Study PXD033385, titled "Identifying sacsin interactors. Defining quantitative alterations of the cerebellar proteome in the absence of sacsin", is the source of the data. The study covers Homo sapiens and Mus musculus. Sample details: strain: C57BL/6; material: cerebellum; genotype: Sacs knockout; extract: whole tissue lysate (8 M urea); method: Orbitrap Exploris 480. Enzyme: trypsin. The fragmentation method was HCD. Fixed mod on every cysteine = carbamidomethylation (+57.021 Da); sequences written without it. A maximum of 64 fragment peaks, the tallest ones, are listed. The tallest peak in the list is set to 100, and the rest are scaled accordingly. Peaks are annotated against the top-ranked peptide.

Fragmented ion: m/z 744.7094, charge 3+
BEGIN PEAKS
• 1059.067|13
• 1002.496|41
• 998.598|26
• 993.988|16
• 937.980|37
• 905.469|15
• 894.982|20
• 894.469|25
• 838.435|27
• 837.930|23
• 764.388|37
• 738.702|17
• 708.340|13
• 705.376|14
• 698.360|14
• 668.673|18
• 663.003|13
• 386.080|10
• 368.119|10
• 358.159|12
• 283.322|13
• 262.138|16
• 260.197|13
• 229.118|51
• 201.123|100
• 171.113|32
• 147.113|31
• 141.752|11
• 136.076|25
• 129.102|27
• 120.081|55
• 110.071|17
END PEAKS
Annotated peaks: 147.113 y1 +K | 262.138 y2 +D | 705.376 y7 | 837.930 y15^2+ | 894.469 y16^2+ +L | 937.980 y17^2+ +S | 1002.496 y18^2+ +E | 668.673 y18^3+ | 229.118 b2 +DL | 358.159 b3 +E | 764.388 b13^2+ | 129.102 y1-H2O | 993.988 y18-NH3^2+ | 201.123 a2 | 738.702 parent-H2O^3+ | 110.071 H immonium | 120.081 F immonium | 838.435 y15^2+ M+1
Interpretation: DLESLFHRSEAELATALSDK
Reliability: good, 90%
Not ruled out: none close
Molecular formula: C96H154N26O35
Monoisotopic mass: 2231.1070 Da
Error: -0.3 ppm
Share of listed intensity explained: 71%
Backbone bonds with an ion: 7 of 19
Source protein: Lamin-B2 (Lmnb2, P21619)
Residues: 129-148